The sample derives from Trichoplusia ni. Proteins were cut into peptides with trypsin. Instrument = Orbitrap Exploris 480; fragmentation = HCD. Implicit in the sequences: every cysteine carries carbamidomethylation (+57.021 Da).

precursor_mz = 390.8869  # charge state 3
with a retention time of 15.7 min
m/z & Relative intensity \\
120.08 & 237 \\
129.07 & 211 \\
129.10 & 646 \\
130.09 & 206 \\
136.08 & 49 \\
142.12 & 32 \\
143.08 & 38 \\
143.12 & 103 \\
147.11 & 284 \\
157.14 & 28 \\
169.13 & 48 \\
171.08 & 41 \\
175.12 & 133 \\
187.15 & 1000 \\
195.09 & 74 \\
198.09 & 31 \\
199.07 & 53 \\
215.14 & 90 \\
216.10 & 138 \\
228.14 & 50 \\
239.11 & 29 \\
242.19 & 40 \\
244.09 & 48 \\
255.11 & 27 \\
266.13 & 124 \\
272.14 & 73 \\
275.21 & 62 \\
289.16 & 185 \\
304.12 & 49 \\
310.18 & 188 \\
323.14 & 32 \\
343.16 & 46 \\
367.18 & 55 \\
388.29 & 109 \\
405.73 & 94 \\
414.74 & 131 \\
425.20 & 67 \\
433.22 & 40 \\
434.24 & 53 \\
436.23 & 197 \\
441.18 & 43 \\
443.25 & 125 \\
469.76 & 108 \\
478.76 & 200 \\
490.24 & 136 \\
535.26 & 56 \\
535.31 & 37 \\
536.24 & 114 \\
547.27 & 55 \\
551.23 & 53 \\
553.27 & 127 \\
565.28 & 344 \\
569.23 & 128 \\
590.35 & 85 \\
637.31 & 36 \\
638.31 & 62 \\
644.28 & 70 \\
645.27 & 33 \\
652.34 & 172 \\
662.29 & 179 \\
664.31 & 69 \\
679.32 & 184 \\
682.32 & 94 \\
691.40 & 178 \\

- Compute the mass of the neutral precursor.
  (m/z − 1.00728) × 3 = 1169.639 Da.

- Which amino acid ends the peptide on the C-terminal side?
  K (lysine).

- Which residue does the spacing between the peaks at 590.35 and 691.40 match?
  The difference is 101.05, which corresponds to threonine (T), residue mass 101.05.

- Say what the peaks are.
  187.15 a(2); 129.10 y(1)-H2O; 147.11 y(1); 130.09 y(1)-NH3; 478.76 y(9)++; 691.40 y(6); 414.74 y(7)++; 443.25 y(8)++; 266.13 AGH internal; 388.29 y(3); 469.76 y(9)-H2O++; 405.73 y(7)-H2O++; 215.14 b(2); 590.35 y(5); 275.21 y(2); 367.18 AGHT internal; 434.24 y(8)-H2O++; 304.12 TSD internal; 441.18 HTSD internal; 535.31 y(10)++

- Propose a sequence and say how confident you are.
  * TLAGHTSDLKK (prob. 0.99)